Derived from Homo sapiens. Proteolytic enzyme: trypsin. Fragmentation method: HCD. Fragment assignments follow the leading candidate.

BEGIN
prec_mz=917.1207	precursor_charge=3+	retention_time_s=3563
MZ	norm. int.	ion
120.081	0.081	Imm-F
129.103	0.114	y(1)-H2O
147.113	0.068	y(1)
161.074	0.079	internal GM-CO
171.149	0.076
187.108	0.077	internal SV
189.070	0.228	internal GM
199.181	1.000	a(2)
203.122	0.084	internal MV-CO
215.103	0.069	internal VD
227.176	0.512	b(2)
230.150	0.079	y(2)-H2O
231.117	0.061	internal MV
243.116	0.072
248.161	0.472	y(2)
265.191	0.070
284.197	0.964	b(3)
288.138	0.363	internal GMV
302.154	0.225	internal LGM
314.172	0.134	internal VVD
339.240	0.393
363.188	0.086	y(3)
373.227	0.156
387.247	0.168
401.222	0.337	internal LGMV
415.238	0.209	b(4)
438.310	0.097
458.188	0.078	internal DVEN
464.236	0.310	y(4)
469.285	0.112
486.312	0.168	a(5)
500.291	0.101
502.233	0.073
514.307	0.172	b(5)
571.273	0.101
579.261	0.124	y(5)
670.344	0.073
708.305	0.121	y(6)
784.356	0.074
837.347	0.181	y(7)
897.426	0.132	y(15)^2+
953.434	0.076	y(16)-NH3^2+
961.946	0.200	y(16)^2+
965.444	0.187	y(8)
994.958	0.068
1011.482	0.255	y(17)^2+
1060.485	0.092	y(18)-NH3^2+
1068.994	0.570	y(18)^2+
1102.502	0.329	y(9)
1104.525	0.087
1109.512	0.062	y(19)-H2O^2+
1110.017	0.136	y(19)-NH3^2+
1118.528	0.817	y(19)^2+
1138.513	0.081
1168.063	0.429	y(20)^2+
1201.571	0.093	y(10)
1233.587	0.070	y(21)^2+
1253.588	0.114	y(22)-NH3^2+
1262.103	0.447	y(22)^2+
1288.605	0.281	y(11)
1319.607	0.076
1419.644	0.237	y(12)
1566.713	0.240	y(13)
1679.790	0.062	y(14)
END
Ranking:
  LLGMVVDVENLFMSVHKEEDTDTK 99%
PTMs: none
Chemical formula: C119H193N29O41S2
Calculated mass: 2748.3350 Da
Bond coverage: 22 of 23
Source protein: Histone acetyltransferase KAT2A (KAT2A, Q92830)
Location: 172-195
Protein's organism: Homo sapiens
Neutral mass: 2748.340 Da
Order not fixed by the main ion series: none